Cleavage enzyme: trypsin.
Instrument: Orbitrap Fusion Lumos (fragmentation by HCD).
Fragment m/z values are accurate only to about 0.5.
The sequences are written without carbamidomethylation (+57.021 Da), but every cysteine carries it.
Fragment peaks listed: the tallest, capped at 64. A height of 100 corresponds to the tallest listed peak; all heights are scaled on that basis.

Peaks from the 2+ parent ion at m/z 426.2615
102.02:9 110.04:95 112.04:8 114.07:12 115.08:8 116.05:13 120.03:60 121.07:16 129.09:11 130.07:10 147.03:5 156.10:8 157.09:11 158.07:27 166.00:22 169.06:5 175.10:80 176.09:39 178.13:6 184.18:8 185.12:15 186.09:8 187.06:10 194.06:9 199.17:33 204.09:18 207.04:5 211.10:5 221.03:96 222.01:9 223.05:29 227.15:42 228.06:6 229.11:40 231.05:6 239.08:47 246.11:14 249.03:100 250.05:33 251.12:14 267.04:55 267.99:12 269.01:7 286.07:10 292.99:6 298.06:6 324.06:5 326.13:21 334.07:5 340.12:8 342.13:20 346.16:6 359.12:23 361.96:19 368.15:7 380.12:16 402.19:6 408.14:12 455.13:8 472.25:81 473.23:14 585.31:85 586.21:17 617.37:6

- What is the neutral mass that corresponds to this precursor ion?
  Using (m/z − 1.00728) × 2, the mass is 850.508 Da.

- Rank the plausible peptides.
    EHLLALR (prob. 0.98)

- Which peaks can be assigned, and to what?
  102.02 a1 | 110.04 Imm-H | 157.09 y1-H2O | 158.07 y1-NH3 | 175.10 y1 | 239.08 a2 | 249.03 b2-H2O | 267.04 b2 | 342.13 y3-NH3 | 359.12 y3 | 380.12 b3 | 472.25 y4 | 473.23 y4 isotope | 585.31 y5 | 586.21 y5 isotope